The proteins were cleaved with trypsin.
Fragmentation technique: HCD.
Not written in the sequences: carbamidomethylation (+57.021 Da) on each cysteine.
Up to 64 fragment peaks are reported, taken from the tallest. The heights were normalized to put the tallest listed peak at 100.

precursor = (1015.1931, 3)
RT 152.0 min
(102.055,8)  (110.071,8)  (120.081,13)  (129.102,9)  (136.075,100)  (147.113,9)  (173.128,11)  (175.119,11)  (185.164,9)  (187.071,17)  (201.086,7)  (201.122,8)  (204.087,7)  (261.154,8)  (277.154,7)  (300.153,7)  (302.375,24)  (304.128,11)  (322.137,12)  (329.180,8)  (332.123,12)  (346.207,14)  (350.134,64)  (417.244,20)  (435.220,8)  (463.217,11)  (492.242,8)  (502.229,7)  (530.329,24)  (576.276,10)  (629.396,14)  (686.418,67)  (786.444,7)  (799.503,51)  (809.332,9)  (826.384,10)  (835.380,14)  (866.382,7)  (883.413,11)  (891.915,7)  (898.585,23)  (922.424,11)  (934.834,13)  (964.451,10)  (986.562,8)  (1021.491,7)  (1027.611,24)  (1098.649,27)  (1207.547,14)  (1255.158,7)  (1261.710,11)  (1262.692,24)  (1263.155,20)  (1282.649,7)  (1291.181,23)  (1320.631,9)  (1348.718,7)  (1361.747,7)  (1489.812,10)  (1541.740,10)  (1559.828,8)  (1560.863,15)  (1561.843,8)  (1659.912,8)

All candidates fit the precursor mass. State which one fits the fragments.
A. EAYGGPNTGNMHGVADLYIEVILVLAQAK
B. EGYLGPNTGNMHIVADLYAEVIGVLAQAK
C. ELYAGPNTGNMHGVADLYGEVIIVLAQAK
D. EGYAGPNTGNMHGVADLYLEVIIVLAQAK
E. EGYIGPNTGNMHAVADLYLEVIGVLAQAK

B, namely EGYLGPNTGNMHIVADLYAEVIGVLAQAK. Matching the b and y ions to the spectrum gives 6 for A, 19 for B, 5 for C, 7 for D and 14 for E.

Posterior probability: 99%
Matched peaks:
- 147.11: y1
- 346.21: y3
- 417.24: y4
- 530.33: y5
- 629.40: y6
- 686.42: y7
- 799.50: y8
- 1027.61: y10
- 1098.65: y11
- 1261.71: y12
- 1489.81: y14
- 1560.86: y15
- 1659.91: y16
- 1291.18: y25 2+
- 187.07: b2
- 350.13: b3
- 463.22: b4
- 835.38: b16 2+
- 891.92: b17 2+
- 129.10: y1-H2O
- 201.12: y2-NH3
- 329.18: y3-NH3
- 1282.65: y25-NH3 2+
- 332.12: b3-H2O
- 502.23: b5-H2O
- 826.38: b16-H2O 2+
- 883.41: b17-NH3 2+
- 964.45: b18-H2O 2+
- 102.06: a1
- 322.14: a3
- 435.22: a4
- 201.09: AE internal
- 277.15: YL internal
- 300.15: ADL internal
- 110.07: immonium H
- 136.08: immonium Y
- 1561.84: y15 M+1